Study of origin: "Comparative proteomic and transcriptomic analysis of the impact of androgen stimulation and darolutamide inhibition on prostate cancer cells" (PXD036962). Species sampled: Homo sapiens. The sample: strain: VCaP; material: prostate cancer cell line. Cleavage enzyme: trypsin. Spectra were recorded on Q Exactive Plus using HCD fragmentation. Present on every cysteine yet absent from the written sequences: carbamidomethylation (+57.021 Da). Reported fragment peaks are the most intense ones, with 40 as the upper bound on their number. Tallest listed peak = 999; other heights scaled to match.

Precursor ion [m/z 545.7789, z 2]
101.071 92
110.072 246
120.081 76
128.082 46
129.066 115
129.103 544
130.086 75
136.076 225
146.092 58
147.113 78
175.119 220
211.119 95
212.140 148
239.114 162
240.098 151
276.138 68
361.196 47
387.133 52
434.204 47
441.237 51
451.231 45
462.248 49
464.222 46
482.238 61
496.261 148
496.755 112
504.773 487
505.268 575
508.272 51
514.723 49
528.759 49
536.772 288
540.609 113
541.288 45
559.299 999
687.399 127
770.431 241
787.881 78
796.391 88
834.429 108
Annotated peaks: y1 175.119, y2 361.196, y3 462.248, y4 559.299, y5 687.399, y6 834.429, y4-H2O 541.288, y6-CH4SO 770.431, b2-H2O 239.114, b2-NH3 240.098, b3-NH3 387.133, a1 101.071, precursor-H2O^2+ 536.772
Peptide candidates:
  QQM(+15.99)KPTWR, very high
Elemental formula: C47H75N15O13S
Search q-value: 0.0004
From protein: Xaa-Arg dipeptidase (PM20D2, Q8IYS1)
Residues: 243-250
Organism: Homo sapiens
Order not shown by the fragments: none